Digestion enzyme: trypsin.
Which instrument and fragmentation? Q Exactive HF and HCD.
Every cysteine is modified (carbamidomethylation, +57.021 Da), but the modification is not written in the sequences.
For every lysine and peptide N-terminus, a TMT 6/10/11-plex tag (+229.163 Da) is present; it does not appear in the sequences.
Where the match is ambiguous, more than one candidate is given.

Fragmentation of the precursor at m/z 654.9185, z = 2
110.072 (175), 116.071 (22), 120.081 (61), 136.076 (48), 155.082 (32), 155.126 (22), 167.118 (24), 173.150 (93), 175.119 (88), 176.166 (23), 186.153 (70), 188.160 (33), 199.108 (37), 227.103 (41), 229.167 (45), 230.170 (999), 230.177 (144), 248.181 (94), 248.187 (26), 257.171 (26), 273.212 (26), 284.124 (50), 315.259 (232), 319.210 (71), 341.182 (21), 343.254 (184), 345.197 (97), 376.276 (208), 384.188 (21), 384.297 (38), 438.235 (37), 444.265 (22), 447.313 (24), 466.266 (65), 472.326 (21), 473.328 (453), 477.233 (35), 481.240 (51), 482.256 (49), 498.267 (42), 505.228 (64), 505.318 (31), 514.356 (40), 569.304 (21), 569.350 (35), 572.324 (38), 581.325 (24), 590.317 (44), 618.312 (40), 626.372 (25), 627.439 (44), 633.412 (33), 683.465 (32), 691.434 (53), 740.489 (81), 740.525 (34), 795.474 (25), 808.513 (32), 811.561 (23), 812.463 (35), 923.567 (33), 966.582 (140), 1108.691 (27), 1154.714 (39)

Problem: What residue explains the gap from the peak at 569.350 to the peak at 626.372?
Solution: The spacing comes out at 57.022. That corresponds to glycine (G), residue mass 57.021.

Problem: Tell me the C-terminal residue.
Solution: The residue is lysine (K).

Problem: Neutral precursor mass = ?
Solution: The value is 1307.822 Da, the product of (m/z − 1.00728) and 2.

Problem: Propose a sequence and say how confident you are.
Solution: LPEGPLPK
Estimated confidence: high, 98%

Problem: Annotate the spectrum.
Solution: 230.170: whole tag, 284.124: int(PEG), 315.259: a1, 343.254: b1, 376.276: y1, 473.328: y2, 569.350: b3, 626.372: b4, 683.465: y4, 740.489: y5, 966.582: y7

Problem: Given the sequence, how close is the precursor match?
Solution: Taking 654.9182 as the calculated m/z, the error equals +0.4 ppm.

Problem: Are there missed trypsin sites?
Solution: There are none.

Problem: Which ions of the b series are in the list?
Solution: b1, b3 and b4.